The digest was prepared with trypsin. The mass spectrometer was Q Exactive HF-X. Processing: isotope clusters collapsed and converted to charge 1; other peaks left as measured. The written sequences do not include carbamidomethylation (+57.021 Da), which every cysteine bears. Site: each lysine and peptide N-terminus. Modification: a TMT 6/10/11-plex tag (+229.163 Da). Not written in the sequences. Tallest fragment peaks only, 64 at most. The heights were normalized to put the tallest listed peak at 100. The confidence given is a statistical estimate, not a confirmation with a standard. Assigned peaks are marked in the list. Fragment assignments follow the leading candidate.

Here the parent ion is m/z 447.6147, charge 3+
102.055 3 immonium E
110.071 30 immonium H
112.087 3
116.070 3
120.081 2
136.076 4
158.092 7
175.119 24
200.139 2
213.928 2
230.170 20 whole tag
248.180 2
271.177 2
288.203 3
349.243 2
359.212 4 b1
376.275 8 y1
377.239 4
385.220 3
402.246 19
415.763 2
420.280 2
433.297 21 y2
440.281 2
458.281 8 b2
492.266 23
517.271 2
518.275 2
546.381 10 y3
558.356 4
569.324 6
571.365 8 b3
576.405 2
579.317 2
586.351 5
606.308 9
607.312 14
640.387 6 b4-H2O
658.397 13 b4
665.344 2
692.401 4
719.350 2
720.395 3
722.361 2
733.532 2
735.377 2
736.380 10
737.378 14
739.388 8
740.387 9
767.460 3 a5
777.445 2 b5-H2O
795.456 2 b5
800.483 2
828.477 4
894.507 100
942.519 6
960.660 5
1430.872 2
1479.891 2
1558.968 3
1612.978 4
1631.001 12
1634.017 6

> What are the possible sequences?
{"EVISHIGK": 0.99}

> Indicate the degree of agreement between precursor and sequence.
By calculation the m/z is 447.6149, which means an error of -0.5 ppm.

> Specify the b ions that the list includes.
b1, b2, b3, b4 and b5.

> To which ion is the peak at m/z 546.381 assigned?
m/z 546.381 is identified as y3, representing the last 3 residues (IGK), charge 1+.

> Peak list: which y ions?
y1, y2 and y3.